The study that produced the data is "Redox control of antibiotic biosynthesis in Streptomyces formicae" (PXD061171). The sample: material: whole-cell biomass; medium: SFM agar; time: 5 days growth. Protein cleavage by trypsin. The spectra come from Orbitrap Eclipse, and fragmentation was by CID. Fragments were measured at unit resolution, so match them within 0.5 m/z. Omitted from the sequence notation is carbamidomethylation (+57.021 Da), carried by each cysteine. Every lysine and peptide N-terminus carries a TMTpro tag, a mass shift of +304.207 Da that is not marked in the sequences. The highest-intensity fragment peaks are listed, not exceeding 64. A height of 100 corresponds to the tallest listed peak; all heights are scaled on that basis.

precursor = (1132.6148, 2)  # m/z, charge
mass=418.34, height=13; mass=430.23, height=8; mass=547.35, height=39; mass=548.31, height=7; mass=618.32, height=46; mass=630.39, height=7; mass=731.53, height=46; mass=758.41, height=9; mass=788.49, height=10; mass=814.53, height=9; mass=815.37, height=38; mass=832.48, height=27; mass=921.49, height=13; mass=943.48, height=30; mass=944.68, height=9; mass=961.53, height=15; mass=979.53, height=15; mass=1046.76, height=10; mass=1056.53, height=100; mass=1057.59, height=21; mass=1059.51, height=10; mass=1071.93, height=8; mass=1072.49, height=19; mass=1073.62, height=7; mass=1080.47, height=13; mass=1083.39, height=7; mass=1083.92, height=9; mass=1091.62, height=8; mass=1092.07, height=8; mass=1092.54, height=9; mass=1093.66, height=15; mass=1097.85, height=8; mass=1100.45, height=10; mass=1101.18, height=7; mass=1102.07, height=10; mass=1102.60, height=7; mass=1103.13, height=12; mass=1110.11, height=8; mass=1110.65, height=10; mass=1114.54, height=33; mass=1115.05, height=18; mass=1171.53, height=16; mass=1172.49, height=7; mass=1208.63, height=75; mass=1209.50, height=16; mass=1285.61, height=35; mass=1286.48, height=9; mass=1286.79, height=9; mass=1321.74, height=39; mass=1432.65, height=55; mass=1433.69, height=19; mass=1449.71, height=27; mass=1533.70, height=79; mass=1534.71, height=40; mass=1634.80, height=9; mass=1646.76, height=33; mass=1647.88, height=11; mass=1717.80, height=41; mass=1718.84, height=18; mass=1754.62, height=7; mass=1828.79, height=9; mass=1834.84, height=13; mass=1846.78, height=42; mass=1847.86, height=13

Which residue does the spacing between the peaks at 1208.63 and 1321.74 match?
The interval measures 113.11 and matches leucine or isoleucine (L/I), residue mass 113.08.

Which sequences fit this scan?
{"LEALTFNDIQGGAAEAAIR": "99%"}

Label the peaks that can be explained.
430.23 is y4; 630.39 is y6; 758.41 is y8; 815.37 is y9; 943.48 is y10; 1056.53 is y11; 1171.53 is y12; 1285.61 is y13; 1432.65 is y14; 1533.70 is y15; 1646.76 is y16; 1717.80 is y17; 1846.78 is y18; 418.34 is b1; 547.35 is b2; 618.32 is b3; 731.53 is b4; 832.48 is b5; 979.53 is b6; 1093.66 is b7; 1208.63 is b8; 1321.74 is b9; 1449.71 is b10; 1634.80 is b13; 1834.84 is b15; 1828.79 is y18-H2O; 814.53 is b5-H2O; 961.53 is b6-H2O; 548.31 is b2 M+1; 944.68 is y10 M+1; 1057.59 is y11 M+1; 1172.49 is y12 M+1; 1209.50 is b8 M+1; 1286.48 is y13 M+1; 1433.69 is y14 M+1; 1534.71 is y15 M+1; 1647.88 is y16 M+1; 1718.84 is y17 M+1; 1847.86 is y18 M+1